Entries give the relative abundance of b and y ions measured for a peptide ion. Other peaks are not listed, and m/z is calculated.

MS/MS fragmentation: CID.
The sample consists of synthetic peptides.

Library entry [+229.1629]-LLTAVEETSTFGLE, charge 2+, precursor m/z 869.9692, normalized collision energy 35
261.145 | 3% "y2"
318.166 | 13% "y3"
343.254 | 9% "b1"
456.338 | 22% "b2"
465.234 | 29% "y4"
557.386 | 15% "b3"
566.282 | 12% "y5"
628.423 | 40% "b4"
653.314 | 14% "y6"
727.492 | 100% "b5"
754.362 | 35% "y7"
856.534 | 49% "b6"
883.404 | 10% "y8"
985.577 | 63% "b7"
1012.447 | 40% "y9"
1086.624 | 32% "b8"
1111.515 | 6% "y10"
1173.656 | 14% "b9"
1182.552 | 4% "y11"
1274.704 | 38% "b10"
1283.600 | 5% "y12"
1396.684 | 2% "y13"
1421.773 | 32% "b11"
1478.794 | 10% "b12"

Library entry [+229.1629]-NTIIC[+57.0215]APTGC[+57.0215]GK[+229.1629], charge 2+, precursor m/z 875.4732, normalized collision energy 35
344.213 | 16% "b1"
376.276 | 7% "y1"
433.297 | 6% "y2"
445.261 | 28% "b2"
540.262 | 8% "y8^2"
558.345 | 46% "b3"
593.328 | 7% "y3"
650.349 | 13% "y4"
653.346 | 1% "y10^2"
671.429 | 44% "b4"
703.870 | 1% "y11^2"
751.397 | 4% "y5"
831.460 | 42% "b5"
848.450 | 100% "y6"
902.497 | 41% "b6"
919.487 | 33% "y7"
999.549 | 1% "b7"
1079.518 | 66% "y8"
1100.597 | 3% "b8"
1157.619 | 4% "b9"
1192.602 | 62% "y9"
1305.686 | 13% "y10"
1317.649 | 2% "b10"
1374.671 | 3% "b11"
1406.733 | 8% "y11"

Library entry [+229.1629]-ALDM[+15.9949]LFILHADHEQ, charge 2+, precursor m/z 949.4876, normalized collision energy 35
413.178 | 17% "y3"
414.291 | 9% "b2"
528.205 | 9% "y4"
529.318 | 43% "b3"
599.242 | 13% "y5"
650.370 | 4% "b9^2"
685.889 | 4% "b10^2"
736.301 | 26% "y6"
743.402 | 22% "b11^2"
789.438 | 9% "b5"
811.932 | 30% "b12^2"
849.385 | 22% "y7"
876.453 | 100% "b13^2"
936.506 | 9% "b6"
962.469 | 4% "y8"
1049.590 | 26% "b7"
1109.537 | 9% "y9"
1162.674 | 30% "b8"
1299.733 | 13% "b9"
1369.657 | 17% "y11"
1370.770 | 17% "b10"
1485.797 | 22% "b11"

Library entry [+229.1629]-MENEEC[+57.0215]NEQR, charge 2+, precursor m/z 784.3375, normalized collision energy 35
303.178 | 56% "y2"
353.650 | 3% "y5^2"
361.211 | 27% "b1"
418.172 | 1% "y6^2"
432.220 | 4% "y3"
490.253 | 47% "b2"
546.263 | 10% "y4"
604.296 | 31% "b3"
706.294 | 71% "y5"
733.339 | 82% "b4"
835.336 | 59% "y6"
862.381 | 92% "b5"
964.379 | 18% "y7"
1022.412 | 27% "b6"
1078.422 | 62% "y8"
1136.455 | 33% "b7"
1207.464 | 43% "y9"
1265.498 | 100% "b8"
1393.556 | 33% "b9"

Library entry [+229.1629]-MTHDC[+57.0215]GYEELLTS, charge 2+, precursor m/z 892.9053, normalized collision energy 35
547.733 | 2% "b7^2"
599.317 | 1% "b3"
612.255 | 7% "b8^2"
662.280 | 2% "y11^2"
676.776 | 54% "b9^2"
714.344 | 4% "b4"
733.318 | 100% "b10^2"
789.860 | 62% "b11^2"
840.384 | 35% "b12^2"
874.375 | 3% "b5"
1094.460 | 4% "b7"
1223.502 | 5% "b8"
1352.545 | 4% "b9"
1465.629 | 3% "b10"

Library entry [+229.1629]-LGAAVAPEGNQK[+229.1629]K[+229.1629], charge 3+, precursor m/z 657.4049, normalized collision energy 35
188.642 | 1% "y1^2"
343.254 | 23% "b1"
367.270 | 5% "y2^2"
376.276 | 26% "y1"
400.276 | 14% "b2"
431.300 | 5% "y3^2"
471.313 | 25% "b3"
488.321 | 8% "y4^2"
516.832 | 83% "y5^2"
542.350 | 39% "b4"
581.353 | 8% "y6^2"
629.880 | 100% "y7^2"
641.418 | 65% "b5"
665.398 | 26% "y8^2"
712.456 | 66% "b6"
714.932 | 46% "y9^2"
733.534 | 12% "y2"
750.451 | 63% "y10^2"
785.969 | 20% "y11^2"
797.969 | 24% "b12^2"
809.508 | 2% "b7"
814.480 | 75% "y12^2"
861.592 | 8% "y3"
938.551 | 26% "b8"
975.635 | 3% "y4"
995.572 | 2% "b9"
1032.657 | 5% "y5"
1109.615 | 3% "b10"
1161.699 | 2% "y6"
1237.674 | 1% "b11"
1258.752 | 22% "y7"
1329.789 | 8% "y8"

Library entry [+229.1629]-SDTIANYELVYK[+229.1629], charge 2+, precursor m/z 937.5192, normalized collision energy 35
317.202 | 6% "b1"
376.276 | 100% "y1"
432.229 | 65% "b2"
533.277 | 34% "b3"
539.339 | 95% "y2"
579.324 | 1% "y7^2"
614.842 | 1% "y8^2"
638.407 | 41% "y3"
646.361 | 45% "b4"
671.384 | 2% "y9^2"
717.398 | 35% "b5"
721.908 | 13% "y10^2"
751.492 | 52% "y4"
779.422 | 4% "y11^2"
831.441 | 44% "b6"
880.534 | 40% "y5"
994.504 | 38% "b7"
1043.597 | 28% "y6"
1123.547 | 49% "b8"
1157.640 | 39% "y7"
1228.677 | 74% "y8"
1236.631 | 44% "b9"
1335.699 | 65% "b10"
1341.762 | 16% "y9"
1442.809 | 55% "y10"
1498.763 | 58% "b11"
1557.836 | 5% "y11"

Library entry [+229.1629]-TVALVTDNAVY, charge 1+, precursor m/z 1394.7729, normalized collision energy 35
430.286 | 4% "b2"
501.323 | 14% "b3"
614.407 | 23% "b4"
713.476 | 33% "b5"
814.524 | 11% "b6"
929.551 | 48% "b7"
1043.593 | 25% "b8"
1114.631 | 72% "b9"
1213.699 | 100% "b10"

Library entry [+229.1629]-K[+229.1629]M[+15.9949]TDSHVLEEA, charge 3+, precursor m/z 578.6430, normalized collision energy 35
219.098 | 3% "y2"
348.140 | 3% "y3"
392.695 | 35% "y7^2"
461.224 | 6% "y4"
475.773 | 29% "b4^2"
519.289 | 6% "b5^2"
560.293 | 6% "y5"
587.428 | 58% "b1"
637.352 | 71% "b7^2"
693.894 | 100% "b8^2"
758.416 | 61% "b9^2"
784.384 | 6% "y7"

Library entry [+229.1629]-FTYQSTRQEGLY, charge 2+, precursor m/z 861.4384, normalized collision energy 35
295.165 | 1% "y2"
377.239 | 15% "b1"
478.286 | 10% "b2"
557.298 | 14% "b7^2"
609.288 | 2% "y5"
621.327 | 12% "b8^2"
622.799 | 4% "y10^2"
641.350 | 16% "b3"
673.323 | 2% "y11^2"
685.849 | 68% "b9^2"
714.359 | 40% "b10^2"
765.389 | 6% "y6"
769.408 | 30% "b4"
770.901 | 100% "b11^2"
866.437 | 3% "y7"
953.469 | 17% "y8"
957.488 | 10% "b6"
1081.527 | 13% "y9"
1113.589 | 9% "b7"
1241.648 | 3% "b8"
1244.591 | 17% "y10"
1345.638 | 31% "y11"
1370.690 | 2% "b9"
1427.712 | 2% "b10"

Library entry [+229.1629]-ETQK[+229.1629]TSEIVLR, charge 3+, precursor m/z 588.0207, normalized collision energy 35
175.119 | 9% "y1"
288.203 | 1% "y2"
359.213 | 10% "b1"
387.271 | 3% "y3"
460.260 | 6% "b2"
473.292 | 11% "b4^2"
500.355 | 24% "y4"
523.816 | 8% "b5^2"
567.332 | 16% "b6^2"
629.398 | 3% "y5"
631.853 | 62% "b7^2"
651.901 | 9% "y9^2"
688.395 | 88% "b8^2"
702.425 | 32% "y10^2"
716.430 | 6% "y6"
737.930 | 100% "b9^2"
794.472 | 56% "b10^2"
817.478 | 10% "y7"

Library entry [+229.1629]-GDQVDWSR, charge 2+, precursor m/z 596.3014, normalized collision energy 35
175.119 | 2% "y1"
287.192 | 1% "b1"
402.219 | 22% "b2"
448.230 | 73% "y3"
530.277 | 5% "b3"
563.257 | 47% "y4"
629.346 | 6% "b4"
662.326 | 1% "y5"
744.373 | 100% "b5"
790.384 | 18% "y6"
905.411 | 1% "y7"
930.452 | 6% "b6"
1017.484 | 5% "b7"

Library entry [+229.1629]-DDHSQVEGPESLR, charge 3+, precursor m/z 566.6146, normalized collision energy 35
175.119 | 2% "y1"
288.203 | 2% "y2"
299.145 | 19% "b3^2"
301.169 | 5% "y5^2"
342.661 | 24% "b4^2"
345.197 | 16% "b1"
375.235 | 14% "y3"
394.201 | 1% "y7^2"
406.690 | 70% "b5^2"
443.735 | 4% "y8^2"
456.225 | 50% "b6^2"
460.224 | 22% "b2"
504.278 | 3% "y4"
507.764 | 4% "y9^2"
520.746 | 81% "b7^2"
549.257 | 42% "b8^2"
551.280 | 8% "y10^2"
597.283 | 39% "b3"
601.330 | 37% "y5"
619.810 | 5% "y11^2"
658.352 | 100% "y6"
662.304 | 10% "b10^2"
677.323 | 13% "y12^2"
684.315 | 19% "b4"
705.820 | 2% "b11^2"
762.362 | 2% "b12^2"
787.394 | 94% "y7"
812.374 | 6% "b5"
886.463 | 46% "y8"
911.442 | 3% "b6"
1014.521 | 6% "y9"
1040.485 | 1% "b7"
1097.506 | 2% "b8"
1101.553 | 3% "y10"